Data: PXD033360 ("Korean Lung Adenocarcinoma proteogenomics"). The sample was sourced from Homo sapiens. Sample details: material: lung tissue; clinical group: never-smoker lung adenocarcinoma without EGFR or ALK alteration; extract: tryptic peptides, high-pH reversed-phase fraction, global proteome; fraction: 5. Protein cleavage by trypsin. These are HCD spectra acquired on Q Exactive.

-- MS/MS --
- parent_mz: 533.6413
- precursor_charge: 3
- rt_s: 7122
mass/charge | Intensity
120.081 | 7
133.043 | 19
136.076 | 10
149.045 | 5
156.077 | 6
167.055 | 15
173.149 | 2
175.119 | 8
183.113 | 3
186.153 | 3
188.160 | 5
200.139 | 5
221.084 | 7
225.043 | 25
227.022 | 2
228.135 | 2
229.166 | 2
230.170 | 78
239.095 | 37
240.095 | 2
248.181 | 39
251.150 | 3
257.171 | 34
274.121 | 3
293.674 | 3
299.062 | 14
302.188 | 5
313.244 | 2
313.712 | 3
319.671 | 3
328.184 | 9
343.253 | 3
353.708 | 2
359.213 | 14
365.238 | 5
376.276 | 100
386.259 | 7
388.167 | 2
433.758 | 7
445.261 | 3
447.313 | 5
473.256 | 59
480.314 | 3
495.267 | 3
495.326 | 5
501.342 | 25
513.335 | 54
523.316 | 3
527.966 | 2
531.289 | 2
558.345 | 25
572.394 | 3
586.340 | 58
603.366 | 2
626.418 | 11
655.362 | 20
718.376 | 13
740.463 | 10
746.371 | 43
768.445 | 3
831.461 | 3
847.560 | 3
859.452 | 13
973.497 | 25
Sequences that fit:
1. (tmt)-ENLC(cam)LNLHK(tmt): 99%
Formula: C64[13C]8H121N17[15N]2O19S
Precursor error: +0.3 ppm
Bond coverage: 8 of 8
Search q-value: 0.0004
From protein: Apolipoprotein B-100 (APOB, P04114)
Position in protein: 4350-4358
Stretches of unproven order: none
Interpreted peaks:
376.276	y(1)
230.170	intact tag
473.256	b(2)
586.340	b(3)
513.335	y(2)
746.371	b(4)
257.171	y(2)++
558.345	a(3)
973.497	b(6)
133.043	imm(C(cam))
359.213	b(1)
718.376	a(4)
859.452	b(5)
626.418	y(3)
740.463	y(4)
200.139	int NL-CO
495.326	y(2)-H2O
251.150	int LH
831.461	a(5)
274.121	int LC(cam)
445.261	a(2)
313.712	y(3)++
228.135	int NL
527.966	precursor-NH3+++
388.167	int NLC(cam)